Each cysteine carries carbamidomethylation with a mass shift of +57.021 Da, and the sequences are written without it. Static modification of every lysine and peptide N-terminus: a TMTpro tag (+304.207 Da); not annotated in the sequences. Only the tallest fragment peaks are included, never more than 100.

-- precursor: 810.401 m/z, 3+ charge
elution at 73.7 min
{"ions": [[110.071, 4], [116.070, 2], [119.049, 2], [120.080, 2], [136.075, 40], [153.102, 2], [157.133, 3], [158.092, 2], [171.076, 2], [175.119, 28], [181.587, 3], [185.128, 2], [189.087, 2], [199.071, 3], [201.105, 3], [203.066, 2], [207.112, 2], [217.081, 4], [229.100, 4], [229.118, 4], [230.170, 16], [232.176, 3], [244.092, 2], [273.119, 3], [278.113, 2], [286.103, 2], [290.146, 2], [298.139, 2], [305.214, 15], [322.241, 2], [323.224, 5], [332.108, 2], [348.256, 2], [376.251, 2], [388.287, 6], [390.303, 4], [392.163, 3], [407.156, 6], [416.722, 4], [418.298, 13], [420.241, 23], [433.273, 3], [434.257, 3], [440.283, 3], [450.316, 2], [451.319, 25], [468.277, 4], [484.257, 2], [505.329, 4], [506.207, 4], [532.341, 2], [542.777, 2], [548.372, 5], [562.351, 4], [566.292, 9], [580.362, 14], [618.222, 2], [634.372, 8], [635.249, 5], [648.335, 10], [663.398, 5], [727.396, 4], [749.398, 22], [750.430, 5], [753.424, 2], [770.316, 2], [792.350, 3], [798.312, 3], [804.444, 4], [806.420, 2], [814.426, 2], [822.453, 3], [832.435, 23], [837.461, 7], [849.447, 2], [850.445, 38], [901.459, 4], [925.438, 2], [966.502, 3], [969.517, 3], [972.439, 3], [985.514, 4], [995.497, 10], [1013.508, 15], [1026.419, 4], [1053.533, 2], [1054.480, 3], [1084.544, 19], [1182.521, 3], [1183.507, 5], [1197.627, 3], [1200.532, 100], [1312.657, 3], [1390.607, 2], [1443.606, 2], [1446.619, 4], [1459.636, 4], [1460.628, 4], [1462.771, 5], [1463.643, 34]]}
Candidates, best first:
* ISEDTYALDSESSM[Oxidation]EK (confidence 99%)
PTMs: oxidation on M14 | Formula: C90[13C]14H167N19[15N]4O40S | Theoretical neutral mass: 2428.1812 Da | Share of listed intensity explained: 42% | Bonds covered: 14 of 15 | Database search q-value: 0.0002 | Protein match: Pescadillo homolog (Pes1, Q9EQ61) | Location: 260-275 | Neutral mass: 2428.181 Da
Peak labels:
* 451.319 = y1
* 580.362 = y2
* 727.396 = y3
* 814.426 = y4
* 901.459 = y5
* 418.298 = b1
* 505.329 = b2
* 634.372 = b3
* 749.398 = b4
* 850.445 = b5
* 1013.508 = b6
* 1084.544 = b7
* 1197.627 = b8
* 1312.657 = b9
* 562.351 = y2-18
* 663.398 = y3-64
* 750.430 = y4-64
* 837.461 = y5-64
* 966.502 = y6-64
* 1053.533 = y7-64
* 832.435 = b5-18
* 995.497 = b6-18
* 390.303 = a1
* 822.453 = a5
* 985.514 = a6
* 332.108 = int SED
* 136.075 = immonium Y
* 305.214 = whole tag

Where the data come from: Material from Mus musculus was analysed. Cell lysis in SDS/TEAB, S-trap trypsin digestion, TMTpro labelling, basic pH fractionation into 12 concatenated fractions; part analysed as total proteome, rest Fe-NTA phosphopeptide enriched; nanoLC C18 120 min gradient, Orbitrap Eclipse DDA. The sample: material: chondrocytes; extract: total protein (unenriched); fraction: 02. Protease: trypsin.